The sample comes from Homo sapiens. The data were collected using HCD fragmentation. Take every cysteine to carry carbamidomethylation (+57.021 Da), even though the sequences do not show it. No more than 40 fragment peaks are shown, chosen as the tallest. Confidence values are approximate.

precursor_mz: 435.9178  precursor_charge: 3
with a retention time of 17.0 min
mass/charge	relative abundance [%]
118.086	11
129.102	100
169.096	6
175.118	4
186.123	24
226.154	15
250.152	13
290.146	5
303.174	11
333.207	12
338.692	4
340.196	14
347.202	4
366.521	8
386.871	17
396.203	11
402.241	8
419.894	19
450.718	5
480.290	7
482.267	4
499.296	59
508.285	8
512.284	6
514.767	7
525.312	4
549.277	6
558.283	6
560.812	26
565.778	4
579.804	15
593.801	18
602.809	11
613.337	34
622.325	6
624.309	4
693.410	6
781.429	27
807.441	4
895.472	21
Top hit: GKPKNPANPVQR - 99%
Theoretical neutral mass: 1304.7313 Da; Precursor mass error: +0.2 ppm; Precursor neutral mass: 1304.732 Da; Residues whose order the peaks leave open: G1-K2, P6-A7
Peak identities: 169.096: b2-NH3, 175.118: y1, 186.123: b2, 226.154: int KP, 250.152: y4^2, 303.174: y2, 338.692: b7-NH3^2, 340.196: int PKN, 347.202: b7^2, 402.241: y3, 482.267: y4-NH3, 499.296: y4, 508.285: b5-NH3, 512.284: y9^2, 525.312: b5, 560.812: y10^2, 613.337: y5, 622.325: int PKNPAN, 693.410: b7, 781.429: y7, 807.441: b8, 895.472: y8